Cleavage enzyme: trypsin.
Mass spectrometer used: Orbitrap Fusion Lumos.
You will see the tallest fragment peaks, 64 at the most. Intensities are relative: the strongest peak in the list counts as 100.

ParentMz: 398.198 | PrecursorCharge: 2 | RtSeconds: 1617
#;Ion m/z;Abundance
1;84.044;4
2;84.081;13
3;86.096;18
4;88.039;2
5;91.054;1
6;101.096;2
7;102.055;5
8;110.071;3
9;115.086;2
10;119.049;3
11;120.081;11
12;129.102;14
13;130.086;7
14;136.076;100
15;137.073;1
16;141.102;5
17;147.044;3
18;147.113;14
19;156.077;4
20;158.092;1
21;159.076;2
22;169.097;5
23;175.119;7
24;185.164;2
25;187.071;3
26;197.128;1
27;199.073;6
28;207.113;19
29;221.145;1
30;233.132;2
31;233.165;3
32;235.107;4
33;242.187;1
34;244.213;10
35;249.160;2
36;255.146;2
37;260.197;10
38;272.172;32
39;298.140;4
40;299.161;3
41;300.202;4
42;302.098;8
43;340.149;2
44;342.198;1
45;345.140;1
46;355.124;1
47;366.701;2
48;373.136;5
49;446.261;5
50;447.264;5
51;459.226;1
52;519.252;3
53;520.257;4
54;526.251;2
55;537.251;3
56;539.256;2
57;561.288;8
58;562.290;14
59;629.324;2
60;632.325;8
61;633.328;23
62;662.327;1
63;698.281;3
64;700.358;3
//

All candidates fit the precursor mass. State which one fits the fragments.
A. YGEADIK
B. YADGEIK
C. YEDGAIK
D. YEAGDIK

Which one? B, YADGEIK. Matching b and y ions: 4 for A, 6 for B, 3 for C and 3 for D.

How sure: secure, 98%
Ions assigned:
147.11 → y1
260.20 → y2
446.26 → y4
561.29 → y5
632.33 → y6
235.11 → b2
129.10 → y1-H2O
130.09 → y1-NH3
242.19 → y2-H2O
207.11 → a2
159.08 → int. AD-CO
187.07 → int. AD
302.10 → int. DGE
373.14 → int. ADGE
84.04 → Imm-E-H2O
84.08 → Imm-K-NH3
86.10 → Imm-L/I
88.04 → Imm-D
102.06 → Imm-E
136.08 → Imm-Y